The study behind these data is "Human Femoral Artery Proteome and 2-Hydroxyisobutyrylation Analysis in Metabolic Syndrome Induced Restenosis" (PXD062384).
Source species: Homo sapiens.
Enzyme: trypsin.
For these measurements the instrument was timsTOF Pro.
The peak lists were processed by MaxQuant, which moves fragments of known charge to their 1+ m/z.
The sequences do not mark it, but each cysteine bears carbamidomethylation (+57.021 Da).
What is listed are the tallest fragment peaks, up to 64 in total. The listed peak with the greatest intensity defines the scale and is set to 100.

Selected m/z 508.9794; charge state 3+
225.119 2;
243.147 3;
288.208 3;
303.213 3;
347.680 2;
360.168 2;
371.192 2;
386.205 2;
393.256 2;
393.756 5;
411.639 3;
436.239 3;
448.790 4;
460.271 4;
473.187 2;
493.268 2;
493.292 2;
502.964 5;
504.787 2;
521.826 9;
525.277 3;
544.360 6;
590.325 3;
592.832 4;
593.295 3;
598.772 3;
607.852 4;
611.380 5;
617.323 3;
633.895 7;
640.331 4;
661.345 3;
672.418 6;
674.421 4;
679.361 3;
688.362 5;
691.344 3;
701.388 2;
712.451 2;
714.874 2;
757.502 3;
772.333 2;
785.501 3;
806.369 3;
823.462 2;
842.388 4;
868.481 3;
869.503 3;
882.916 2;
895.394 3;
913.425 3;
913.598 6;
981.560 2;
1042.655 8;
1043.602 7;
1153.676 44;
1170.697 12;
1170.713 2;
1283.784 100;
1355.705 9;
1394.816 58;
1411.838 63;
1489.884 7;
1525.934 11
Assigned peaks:
* 303.213 = y2
* 544.360 = y4
* 672.418 = y5
* 785.501 = y6
* 393.256 = y6^2
* 913.598 = y7
* 1042.655 = y8
* 521.826 = y8^2
* 1170.697 = y9
* 1283.784 = y10
* 1411.838 = y11
* 981.560 = b8
* 448.790 = y7-17^2
* 1153.676 = y9-17
* 1394.816 = y11-17
* 371.192 = internal-IQE
* 386.205 = internal-QEK
Match: IQIQEKLQQLKR [99%]
Modified residues: none
Molecular formula: C67H121N21O19
Calculated mass: 1523.9148 Da
Intensity explained: 66%
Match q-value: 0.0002
Protein: Apolipoprotein B-100 (APOB, P04114)
Residues: 2260-2271
Taxon: Homo sapiens
Neutral mass: 1523.916 Da